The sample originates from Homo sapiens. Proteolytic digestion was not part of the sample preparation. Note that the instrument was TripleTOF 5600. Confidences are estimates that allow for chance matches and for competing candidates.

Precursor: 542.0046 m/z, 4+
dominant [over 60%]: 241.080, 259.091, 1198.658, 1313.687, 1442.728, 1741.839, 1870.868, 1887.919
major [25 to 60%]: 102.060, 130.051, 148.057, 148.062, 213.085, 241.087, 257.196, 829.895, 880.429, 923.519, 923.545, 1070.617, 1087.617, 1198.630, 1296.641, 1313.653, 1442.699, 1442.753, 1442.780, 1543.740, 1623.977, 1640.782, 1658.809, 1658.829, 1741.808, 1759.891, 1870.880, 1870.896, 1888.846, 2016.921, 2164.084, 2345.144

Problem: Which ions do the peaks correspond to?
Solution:
148.062  y1 +E
257.196  b2 +KK
923.519  b8
1070.617  b9 +F
1198.658  b10 +Q
1313.687  b11 +D
1442.728  b12 +E
1658.809  b14 +TD
829.895  b14 2+
880.429  b15 2+ +T
130.051  y1-H2O
259.091  y2-H2O
1296.641  b11-NH3
1640.782  b14-H2O
1741.839  b15-H2O
1870.880  b16-H2O

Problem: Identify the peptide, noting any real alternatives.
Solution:
* KKSLLSHEFQDETDTEEE 99%

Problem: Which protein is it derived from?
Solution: Carboxypeptidase D (CPD, O75976), residues 1356 to 1373.

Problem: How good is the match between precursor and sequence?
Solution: Calculated m/z: 542.0025; error: +3.9 ppm.

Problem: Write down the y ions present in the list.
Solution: y1.